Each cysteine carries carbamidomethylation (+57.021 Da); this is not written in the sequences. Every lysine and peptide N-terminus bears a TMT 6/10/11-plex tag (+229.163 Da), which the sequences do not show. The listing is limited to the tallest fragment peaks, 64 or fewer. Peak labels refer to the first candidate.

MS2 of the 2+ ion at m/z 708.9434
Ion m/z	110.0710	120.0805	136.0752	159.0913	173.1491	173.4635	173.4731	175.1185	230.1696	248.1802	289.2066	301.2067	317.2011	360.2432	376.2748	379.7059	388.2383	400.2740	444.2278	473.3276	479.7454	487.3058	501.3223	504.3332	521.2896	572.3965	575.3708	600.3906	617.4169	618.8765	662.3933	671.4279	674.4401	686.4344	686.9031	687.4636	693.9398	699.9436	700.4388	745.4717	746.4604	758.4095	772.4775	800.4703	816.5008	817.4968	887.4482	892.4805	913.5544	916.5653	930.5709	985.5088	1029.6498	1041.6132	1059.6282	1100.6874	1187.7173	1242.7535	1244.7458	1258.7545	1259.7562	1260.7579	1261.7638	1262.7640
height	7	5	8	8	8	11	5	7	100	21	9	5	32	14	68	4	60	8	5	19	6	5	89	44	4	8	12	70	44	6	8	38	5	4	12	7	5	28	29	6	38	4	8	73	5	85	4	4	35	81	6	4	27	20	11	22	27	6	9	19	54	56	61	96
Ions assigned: 376.2748 = y1, 504.3332 = y2, 617.4169 = y3, 746.4604 = y4, 817.4968 = y5, 916.5653 = y6, 1029.6498 = y7, 1100.6874 = y8, 317.2011 = b1, 388.2383 = b2, 501.3223 = b3, 600.3906 = b4, 671.4279 = b5, 800.4703 = b6, 913.5544 = b7, 1041.6132 = b8, 487.3058 = y2-17, 289.2066 = a1, 360.2432 = a2, 473.3276 = a3, 572.3965 = a4, 772.4775 = a6, 699.9436 = precursor-18^2, 230.1696 = cleaved tag, 700.4388 = precursor-18^2 isotope
Assignment: SAIVAELQK
Posterior probability: 99%
Also possible: -
Modified residues: only the fixed ones; Molecular formula: C58[13C]8H115N13[15N]2O18; Share of listed intensity explained: 66%; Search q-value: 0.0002; Species: Chaetomium thermophilum; Measured neutral mass: 1415.872 Da

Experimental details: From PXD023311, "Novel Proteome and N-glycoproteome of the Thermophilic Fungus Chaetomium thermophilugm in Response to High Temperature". In terms of species, the sample is from Thermochaetoides thermophila. Recorded for this sample: strain: CGMCC 3.17990; material: mycelium; medium: CCM medium; time: 3 days growth; temperature: 30, 50 and 55 °C mixed in one TMT set; fraction: 9. Proteolysis was carried out with trypsin. For these measurements the instrument was Q Exactive Plus and fragmentation was done by HCD.